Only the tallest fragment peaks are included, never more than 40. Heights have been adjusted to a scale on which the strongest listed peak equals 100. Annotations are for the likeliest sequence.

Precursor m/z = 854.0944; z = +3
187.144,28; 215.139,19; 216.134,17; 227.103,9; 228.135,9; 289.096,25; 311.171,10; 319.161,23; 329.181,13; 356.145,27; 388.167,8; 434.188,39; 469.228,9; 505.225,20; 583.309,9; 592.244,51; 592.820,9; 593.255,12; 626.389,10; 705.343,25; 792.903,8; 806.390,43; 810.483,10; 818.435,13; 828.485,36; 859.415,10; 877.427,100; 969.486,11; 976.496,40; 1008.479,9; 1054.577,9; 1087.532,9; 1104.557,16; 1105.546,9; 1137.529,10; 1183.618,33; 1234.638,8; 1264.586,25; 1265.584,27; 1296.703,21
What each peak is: 319.161: y3 +GDK, 434.188: y4 +N[Deamidated], 505.225: y5 +A, 705.343: y7 +IS, 806.390: y8 +T, 877.427: y9 +A, 976.496: y10 +V, 1104.557: y11 +Q, 1264.586: y12 +C[Carbamidomethyl], 215.139: b2 +TL, 626.389: b6, 828.485: b8 +TT, 1054.577: b10 +PE, 1183.618: b11 +E, 1296.703: b12 +I, 792.903: b14 2+ +C[Carbamidomethyl]Q, 859.415: y9-H2O, 1087.532: y11-NH3, 1008.479: y19-H2O 2+, 583.309: b11-H2O 2+, 187.144: a2, 216.134: int. SK, 227.103: int. PE, 228.135: int. QV, 289.096: int. C[Carbamidomethyl]Q, 356.145: int. PEE, 388.167: int. C[Carbamidomethyl]QV, 469.228: int. PEEI, 1265.584: y12 M+1
Leading candidate: TLSKPVTTPEEIC[Carbamidomethyl]QVATISAN[Deamidated]GDK (confidence 0.98)
Calculated mass: 2559.2738 Da
Mass error: -4.9 ppm
Cleavages seen: 14 of 23
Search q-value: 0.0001
Organism: Psylliodes chrysocephalus
Neutral mass: 2559.261 Da
Residues whose order the peaks leave open: T1-L2, S3-V6, P9-E10, I18-S19, G22-K24

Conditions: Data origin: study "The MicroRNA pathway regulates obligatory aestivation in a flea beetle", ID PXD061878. In terms of species, the sample is from Psylliodes chrysocephalus. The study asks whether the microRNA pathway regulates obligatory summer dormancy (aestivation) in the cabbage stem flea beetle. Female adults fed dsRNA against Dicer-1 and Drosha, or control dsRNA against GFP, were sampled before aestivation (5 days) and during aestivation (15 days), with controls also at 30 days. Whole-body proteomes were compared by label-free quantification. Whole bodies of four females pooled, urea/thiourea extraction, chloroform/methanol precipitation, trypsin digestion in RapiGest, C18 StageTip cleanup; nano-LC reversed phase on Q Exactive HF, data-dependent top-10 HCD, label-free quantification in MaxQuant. Recorded for this sample: material: whole body, adult females (pool of 4). The digest was prepared with trypsin. The spectra were recorded with HCD fragmentation.